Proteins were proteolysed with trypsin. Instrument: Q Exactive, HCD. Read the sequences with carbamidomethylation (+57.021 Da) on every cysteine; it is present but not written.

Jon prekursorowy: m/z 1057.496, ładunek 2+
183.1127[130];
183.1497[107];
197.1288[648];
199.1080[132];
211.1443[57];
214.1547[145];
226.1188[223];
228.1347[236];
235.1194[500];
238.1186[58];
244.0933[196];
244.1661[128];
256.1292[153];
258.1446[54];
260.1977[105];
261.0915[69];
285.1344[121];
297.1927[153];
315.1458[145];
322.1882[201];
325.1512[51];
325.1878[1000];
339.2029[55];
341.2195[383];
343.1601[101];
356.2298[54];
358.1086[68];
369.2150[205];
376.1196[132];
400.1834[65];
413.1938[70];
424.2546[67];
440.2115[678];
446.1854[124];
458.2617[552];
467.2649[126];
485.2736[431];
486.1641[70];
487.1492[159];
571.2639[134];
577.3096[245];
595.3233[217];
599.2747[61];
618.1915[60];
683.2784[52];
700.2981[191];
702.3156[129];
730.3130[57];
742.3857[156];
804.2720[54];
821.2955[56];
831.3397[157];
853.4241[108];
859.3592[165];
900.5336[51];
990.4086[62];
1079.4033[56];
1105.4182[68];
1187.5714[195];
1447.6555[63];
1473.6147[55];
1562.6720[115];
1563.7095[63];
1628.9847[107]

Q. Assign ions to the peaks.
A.
325.1878: b4
440.2115: internal PVQD
458.2617: y5
577.3096: y6-H2O
228.1347: b3
595.3233: y6
369.2150: internal PTGI
1187.5714: y10
700.2981: internal PVQDME
742.3857: y7
297.1927: a4
256.1292: internal PTG
376.1196: internal DME
446.1854: internal MWQ
1562.6720: y13
853.4241: y8-NH3
343.1601: internal VQD
413.1938: internal QFH
358.1086: internal DME-H2O
424.2546: b5
1447.6555: y12
599.2747: internal WQFH
238.1186: internal PTG-H2O

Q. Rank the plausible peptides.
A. AGVPVQDMEMWQFHPTGIA
Probability: 99%

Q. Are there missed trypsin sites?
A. No missed sites.